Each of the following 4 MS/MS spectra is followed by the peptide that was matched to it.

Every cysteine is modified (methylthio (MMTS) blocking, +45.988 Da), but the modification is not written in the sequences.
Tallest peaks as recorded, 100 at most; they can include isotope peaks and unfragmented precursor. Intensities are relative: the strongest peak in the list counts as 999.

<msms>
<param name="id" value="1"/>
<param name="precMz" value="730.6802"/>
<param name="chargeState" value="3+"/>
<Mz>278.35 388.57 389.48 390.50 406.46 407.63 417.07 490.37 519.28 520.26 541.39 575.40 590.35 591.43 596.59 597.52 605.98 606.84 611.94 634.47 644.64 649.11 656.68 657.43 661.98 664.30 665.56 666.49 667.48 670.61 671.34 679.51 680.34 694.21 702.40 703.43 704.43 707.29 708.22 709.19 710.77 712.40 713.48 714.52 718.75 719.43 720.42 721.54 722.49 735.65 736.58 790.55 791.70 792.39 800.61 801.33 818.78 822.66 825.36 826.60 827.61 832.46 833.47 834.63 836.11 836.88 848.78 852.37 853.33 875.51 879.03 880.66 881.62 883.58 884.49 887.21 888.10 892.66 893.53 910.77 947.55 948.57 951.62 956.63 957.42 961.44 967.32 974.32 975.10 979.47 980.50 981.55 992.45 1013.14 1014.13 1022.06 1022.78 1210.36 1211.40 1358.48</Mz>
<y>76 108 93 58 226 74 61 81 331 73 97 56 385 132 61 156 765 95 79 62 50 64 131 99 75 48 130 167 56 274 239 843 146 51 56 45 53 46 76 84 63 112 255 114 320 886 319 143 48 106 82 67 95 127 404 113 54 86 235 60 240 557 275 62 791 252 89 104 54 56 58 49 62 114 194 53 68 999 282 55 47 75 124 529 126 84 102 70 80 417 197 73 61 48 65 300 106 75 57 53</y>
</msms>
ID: NHPLLCGADNEFIEALQMK selected as M+1
Assignment confidence: confident
Precursor neutral mass: 2189.019 Da (M+1 peak)
Marked peaks: 519.28 is y4 | 590.35 is y5 | 719.43 is y6 | 832.46 is y7 | 979.47 is y8 | 490.37 is y8^2 | 611.94 is y10^2 | 575.40 is b5 | 852.37 is b8 | 967.32 is b9 | 541.39 is b10^2 | 1210.36 is b11 | 605.98 is b11^2 | 679.51 is b12^2 | 800.61 is b14^2 | 836.11 is b15^2 | 892.66 is b16^2 | 956.63 is b17^2 | 1022.06 is b18^2 | 702.40 is y6-NH3 | 707.29 is b6-NH3 | 883.58 is b16-H2O^2 | 520.26 is y4 isotope | 591.43 is y5 isotope | 720.42 is y6 isotope | 833.47 is y7 isotope | 853.33 is b8 isotope | 980.50 is y8 isotope | 1211.40 is b11 isotope

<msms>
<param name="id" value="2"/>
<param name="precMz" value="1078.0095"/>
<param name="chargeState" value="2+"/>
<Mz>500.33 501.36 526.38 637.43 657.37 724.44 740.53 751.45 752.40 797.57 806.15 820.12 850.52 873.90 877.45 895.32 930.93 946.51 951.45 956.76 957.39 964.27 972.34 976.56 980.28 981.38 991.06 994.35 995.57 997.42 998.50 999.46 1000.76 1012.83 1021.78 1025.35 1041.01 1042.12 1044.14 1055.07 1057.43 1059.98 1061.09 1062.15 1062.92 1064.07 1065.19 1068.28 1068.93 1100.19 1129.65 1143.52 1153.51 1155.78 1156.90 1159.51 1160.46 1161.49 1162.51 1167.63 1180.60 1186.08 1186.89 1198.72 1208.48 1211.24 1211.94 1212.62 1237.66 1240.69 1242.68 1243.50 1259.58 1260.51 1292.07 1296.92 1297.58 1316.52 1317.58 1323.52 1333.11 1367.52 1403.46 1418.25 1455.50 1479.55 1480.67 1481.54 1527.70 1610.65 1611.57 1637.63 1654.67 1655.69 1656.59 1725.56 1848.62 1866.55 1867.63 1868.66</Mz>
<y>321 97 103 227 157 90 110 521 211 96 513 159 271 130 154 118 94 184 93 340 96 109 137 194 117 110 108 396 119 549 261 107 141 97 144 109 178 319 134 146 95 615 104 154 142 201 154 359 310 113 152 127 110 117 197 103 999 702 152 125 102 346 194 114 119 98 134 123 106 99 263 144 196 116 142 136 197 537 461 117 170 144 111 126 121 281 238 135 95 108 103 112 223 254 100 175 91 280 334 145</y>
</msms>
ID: EIWDMYGVYFVNHPDLR selected as M+1
Assignment confidence: confident
Precursor neutral mass: 2154.004 Da (M+1 peak)
Marked peaks: 500.33 is y4 | 637.43 is y5 | 751.45 is y6 | 850.52 is y7 | 997.42 is y8 | 1160.46 is y9 | 1259.58 is y10 | 1316.52 is y11 | 1479.55 is y12 | 740.53 is y12^2 | 1610.65 is y13 | 806.15 is y13^2 | 1725.56 is y14 | 956.76 is y15^2 | 895.32 is b7 | 994.35 is b8 | 1403.46 is b11 | 1654.67 is b13 | 1866.55 is b15 | 1143.52 is y9-NH3 | 820.12 is b6-H2O | 1637.63 is b13-NH3 | 1068.28 is parent-H2O^2 | 501.36 is y4 isotope | 752.40 is y6 isotope | 998.50 is y8 isotope | 1161.49 is y9 isotope | 1260.51 is y10 isotope | 1317.58 is y11 isotope | 1480.67 is y12 isotope | 1611.57 is y13 isotope | 1655.69 is b13 isotope | 1867.63 is b15 isotope

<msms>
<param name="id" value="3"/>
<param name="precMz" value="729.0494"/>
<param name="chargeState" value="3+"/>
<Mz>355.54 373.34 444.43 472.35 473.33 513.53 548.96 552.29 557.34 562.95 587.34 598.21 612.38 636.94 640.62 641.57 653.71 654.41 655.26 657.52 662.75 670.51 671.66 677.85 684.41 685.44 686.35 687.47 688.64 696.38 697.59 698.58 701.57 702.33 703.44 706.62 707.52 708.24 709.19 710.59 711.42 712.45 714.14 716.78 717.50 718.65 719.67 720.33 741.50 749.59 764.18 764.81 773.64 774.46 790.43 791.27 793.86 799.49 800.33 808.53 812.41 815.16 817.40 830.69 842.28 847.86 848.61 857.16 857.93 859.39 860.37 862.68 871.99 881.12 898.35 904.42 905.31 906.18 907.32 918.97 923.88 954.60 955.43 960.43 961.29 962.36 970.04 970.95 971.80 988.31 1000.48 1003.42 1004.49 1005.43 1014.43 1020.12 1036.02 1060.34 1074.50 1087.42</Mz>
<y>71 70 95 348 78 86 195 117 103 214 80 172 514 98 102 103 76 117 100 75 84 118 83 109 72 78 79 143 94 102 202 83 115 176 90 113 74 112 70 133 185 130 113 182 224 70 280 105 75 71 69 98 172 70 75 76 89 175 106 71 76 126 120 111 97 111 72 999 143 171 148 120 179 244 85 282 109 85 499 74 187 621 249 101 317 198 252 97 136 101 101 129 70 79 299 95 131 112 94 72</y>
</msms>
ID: LYFTLIHHVVTSADDPEVK selected as M+1
Assignment confidence: confident
Precursor neutral mass: 2184.126 Da (M+1 peak)
Marked peaks: 472.35 is y4 | 587.34 is y5 | 702.33 is y6 | 717.50 is y13^2 | 830.69 is y15^2 | 881.12 is y16^2 | 954.60 is y17^2 | 1036.02 is y18^2 | 513.53 is b8^2 | 562.95 is b9^2 | 612.38 is b10^2 | 706.62 is b12^2 | 799.49 is b14^2 | 857.16 is b15^2 | 970.04 is b17^2 | 684.41 is y6-H2O | 961.29 is y9 or b17-H2O^2 | 473.33 is y4 isotope | 703.44 is y6 isotope

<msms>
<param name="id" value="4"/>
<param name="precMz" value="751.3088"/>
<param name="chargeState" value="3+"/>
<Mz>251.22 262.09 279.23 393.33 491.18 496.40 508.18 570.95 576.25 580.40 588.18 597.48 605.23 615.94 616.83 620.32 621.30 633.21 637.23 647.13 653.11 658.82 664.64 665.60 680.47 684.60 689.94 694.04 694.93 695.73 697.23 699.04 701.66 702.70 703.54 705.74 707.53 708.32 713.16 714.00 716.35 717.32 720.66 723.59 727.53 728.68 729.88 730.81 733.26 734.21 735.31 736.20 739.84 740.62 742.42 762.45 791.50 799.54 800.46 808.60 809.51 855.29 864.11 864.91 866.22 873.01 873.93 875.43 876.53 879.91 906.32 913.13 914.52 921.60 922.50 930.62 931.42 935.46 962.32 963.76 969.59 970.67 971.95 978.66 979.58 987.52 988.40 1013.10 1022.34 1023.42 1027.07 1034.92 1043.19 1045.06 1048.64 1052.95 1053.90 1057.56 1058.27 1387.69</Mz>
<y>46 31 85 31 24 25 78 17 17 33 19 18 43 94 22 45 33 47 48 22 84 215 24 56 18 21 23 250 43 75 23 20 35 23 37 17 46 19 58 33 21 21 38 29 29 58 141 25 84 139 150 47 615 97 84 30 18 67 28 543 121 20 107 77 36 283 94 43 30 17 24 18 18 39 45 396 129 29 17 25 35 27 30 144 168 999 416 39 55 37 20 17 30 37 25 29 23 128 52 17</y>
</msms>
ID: CENDENN(deam)GVAHFLEHMAFK
Assignment confidence: fairly confident
Runners-up: CENDEN(deam)NGVAHFLEHMAFK (doubtful)
Too few site-determining ions to place the modification firmly.
Precursor neutral mass: 2250.905 Da
Marked peaks, assuming the first: 496.40 is y4 | 633.21 is y5 | 762.45 is y6 | 875.43 is y7 | 694.04 is y12^2 | 808.60 is y14^2 | 873.01 is y15^2 | 930.62 is y16^2 | 987.52 is y17^2 | 658.82 is y17^3 | 279.23 is b2 | 508.18 is b4 | 637.23 is b5 | 866.22 is b7 | 1022.34 is b9 | 742.42 is y13-H2O^2 | 864.11 is y15-H2O^2 | 978.66 is y17-H2O^2 | 733.26 is b6-H2O | 734.21 is b6-NH3 | 615.94 is y10^2 or b11^2 | 876.53 is y7 isotope | 1023.42 is b9 isotope

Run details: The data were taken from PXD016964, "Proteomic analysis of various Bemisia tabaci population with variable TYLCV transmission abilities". The sample under study is from Bemisia tabaci. Conditions of this sample: material: whole adult insects; medium: cotton seedlings. Proteins were subjected to digestion with trypsin. The instrument used was LTQ Orbitrap Velos. Expect fragment mass errors of up to 0.5 m/z.